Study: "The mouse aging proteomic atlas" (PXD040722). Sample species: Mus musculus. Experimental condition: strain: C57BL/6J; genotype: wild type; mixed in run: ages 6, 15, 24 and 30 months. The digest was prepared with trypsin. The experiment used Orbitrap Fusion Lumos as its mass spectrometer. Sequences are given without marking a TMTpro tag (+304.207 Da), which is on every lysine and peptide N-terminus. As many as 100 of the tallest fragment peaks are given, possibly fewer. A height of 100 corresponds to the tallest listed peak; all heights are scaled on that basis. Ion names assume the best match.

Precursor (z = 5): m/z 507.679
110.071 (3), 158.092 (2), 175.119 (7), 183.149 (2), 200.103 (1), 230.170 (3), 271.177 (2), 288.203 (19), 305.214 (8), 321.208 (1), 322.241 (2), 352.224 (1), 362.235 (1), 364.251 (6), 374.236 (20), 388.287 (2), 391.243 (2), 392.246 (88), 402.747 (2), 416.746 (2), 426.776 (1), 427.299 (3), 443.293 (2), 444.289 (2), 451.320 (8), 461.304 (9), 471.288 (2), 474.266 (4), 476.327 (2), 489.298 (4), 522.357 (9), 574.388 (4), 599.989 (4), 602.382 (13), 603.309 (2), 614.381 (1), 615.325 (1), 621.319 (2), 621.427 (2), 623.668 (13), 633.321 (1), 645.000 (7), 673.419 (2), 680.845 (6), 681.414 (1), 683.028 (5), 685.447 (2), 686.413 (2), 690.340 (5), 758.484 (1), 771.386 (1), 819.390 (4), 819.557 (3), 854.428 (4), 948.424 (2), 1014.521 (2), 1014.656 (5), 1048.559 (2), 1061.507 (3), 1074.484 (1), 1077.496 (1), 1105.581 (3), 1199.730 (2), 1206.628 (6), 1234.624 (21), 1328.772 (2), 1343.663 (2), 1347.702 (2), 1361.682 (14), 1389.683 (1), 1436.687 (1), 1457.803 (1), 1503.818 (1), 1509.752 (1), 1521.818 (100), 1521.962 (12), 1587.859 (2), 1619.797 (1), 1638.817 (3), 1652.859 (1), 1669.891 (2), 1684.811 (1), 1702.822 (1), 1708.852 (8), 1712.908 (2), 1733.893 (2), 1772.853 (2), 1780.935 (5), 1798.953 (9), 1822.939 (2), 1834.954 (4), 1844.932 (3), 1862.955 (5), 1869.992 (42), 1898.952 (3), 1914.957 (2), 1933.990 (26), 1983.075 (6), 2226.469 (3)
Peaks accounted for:
* 451.32 = y1 +K
* 522.36 = y2 +A
* 621.43 = y3 +V
* 758.48 = y4 +H
* 1199.73 = y7 +RRE
* 1328.77 = y8 +E
* 1457.80 = y9 +E
* 1733.89 = y11 +M(+15.99)E
* 621.32 = y12^3 +Q
* 645.00 = y13^3 +A
* 392.25 = b1 +S
* 489.30 = b2 +P
* 602.38 = b3 +L
* 673.42 = b4 +A
* 1669.89 = y11-CH4SO
* 1844.93 = y12-NH3
* 471.29 = b2-H2O
* 364.25 = a1
* 461.30 = a2
* 574.39 = a3
* 110.07 = immonium H
* 305.21 = whole tag
Top hit: SPLAQM(+15.99)EEERREHVAK
Reliability: 0.99
Also possible: nothing close
Modifications: oxidation on M6
Explained intensity: 28%
Backbone bonds with an ion: 12 of 15
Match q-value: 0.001
Precursor neutral mass: 2533.359 Da
Order taken from the database: M6-E7, R10-E12